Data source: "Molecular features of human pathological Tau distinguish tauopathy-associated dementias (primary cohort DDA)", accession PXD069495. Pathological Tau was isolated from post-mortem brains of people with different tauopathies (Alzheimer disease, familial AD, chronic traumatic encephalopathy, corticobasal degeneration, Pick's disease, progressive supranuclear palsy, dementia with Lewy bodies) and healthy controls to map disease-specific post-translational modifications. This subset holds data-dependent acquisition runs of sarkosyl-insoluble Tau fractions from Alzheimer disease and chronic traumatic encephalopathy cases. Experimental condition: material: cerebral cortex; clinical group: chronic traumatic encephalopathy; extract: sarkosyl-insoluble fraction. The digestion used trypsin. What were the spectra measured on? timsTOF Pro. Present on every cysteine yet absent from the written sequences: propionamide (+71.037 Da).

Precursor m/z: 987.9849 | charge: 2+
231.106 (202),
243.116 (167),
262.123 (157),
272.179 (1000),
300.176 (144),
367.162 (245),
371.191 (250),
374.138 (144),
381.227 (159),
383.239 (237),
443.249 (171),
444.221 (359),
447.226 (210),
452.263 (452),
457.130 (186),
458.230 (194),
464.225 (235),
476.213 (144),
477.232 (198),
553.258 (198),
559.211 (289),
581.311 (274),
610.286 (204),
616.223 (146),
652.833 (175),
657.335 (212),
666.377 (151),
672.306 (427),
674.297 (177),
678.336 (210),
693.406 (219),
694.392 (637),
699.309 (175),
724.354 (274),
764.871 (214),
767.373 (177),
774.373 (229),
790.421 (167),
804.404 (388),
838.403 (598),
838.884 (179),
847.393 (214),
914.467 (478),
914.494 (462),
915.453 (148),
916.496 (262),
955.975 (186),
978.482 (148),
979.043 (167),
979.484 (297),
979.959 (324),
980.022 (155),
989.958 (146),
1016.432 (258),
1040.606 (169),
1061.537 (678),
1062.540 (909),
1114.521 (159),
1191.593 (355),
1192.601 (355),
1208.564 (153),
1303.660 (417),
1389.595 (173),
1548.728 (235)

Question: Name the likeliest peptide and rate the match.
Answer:
- WIQDEIEFGYIEAPHK	99%

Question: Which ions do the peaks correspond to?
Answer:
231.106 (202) [unassigned],
243.116 (167) [unassigned],
262.123 (157) [unassigned],
272.179 (1000) [a2],
300.176 (144) [b2],
367.162 (245) [unassigned],
371.191 (250) [unassigned],
374.138 (144) [unassigned],
381.227 (159) [y3],
383.239 (237) [unassigned],
443.249 (171) [unassigned],
444.221 (359) [unassigned],
447.226 (210) [internal IEFG],
452.263 (452) [y4],
457.130 (186) [unassigned],
458.230 (194) [unassigned],
464.225 (235) [unassigned],
476.213 (144) [unassigned],
477.232 (198) [unassigned],
553.258 (198) [unassigned],
559.211 (289) [unassigned],
581.311 (274) [y5],
610.286 (204) [unassigned],
616.223 (146) [unassigned],
652.833 (175) [unassigned],
657.335 (212) [unassigned],
666.377 (151) [unassigned],
672.306 (427) [b5],
674.297 (177) [unassigned],
678.336 (210) [unassigned],
693.406 (219) [unassigned],
694.392 (637) [y6],
699.309 (175) [unassigned],
724.354 (274) [unassigned],
764.871 (214) [unassigned],
767.373 (177) [b6-H2O],
774.373 (229) [y13²⁺],
790.421 (167) [unassigned],
804.404 (388) [unassigned],
838.403 (598) [y14²⁺],
838.884 (179) [unassigned],
847.393 (214) [unassigned],
914.467 (478) [y8],
914.494 (462) [unassigned],
915.453 (148) [unassigned],
916.496 (262) [unassigned],
955.975 (186) [unassigned],
978.482 (148) [unassigned],
979.043 (167) [unassigned],
979.484 (297) [precursor-NH3²⁺],
979.959 (324) [unassigned],
980.022 (155) [unassigned],
989.958 (146) [unassigned],
1016.432 (258) [unassigned],
1040.606 (169) [unassigned],
1061.537 (678) [y9],
1062.540 (909) [unassigned],
1114.521 (159) [unassigned],
1191.593 (355) [unassigned],
1192.601 (355) [unassigned],
1208.564 (153) [unassigned],
1303.660 (417) [y11],
1389.595 (173) [unassigned],
1548.728 (235) [unassigned]

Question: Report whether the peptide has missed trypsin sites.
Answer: None.

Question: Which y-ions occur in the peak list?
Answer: y3, y4, y5, y6, y8, y9, y11, y13 and y14.

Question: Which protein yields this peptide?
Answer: Protein-arginine deiminase type-2 (PADI2, Q9Y2J8), residues 348 to 363.

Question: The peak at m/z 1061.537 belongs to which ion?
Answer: Identity of m/z 1061.537: y9 - the last 9 residues (FGYIEAPHK), charge 1+.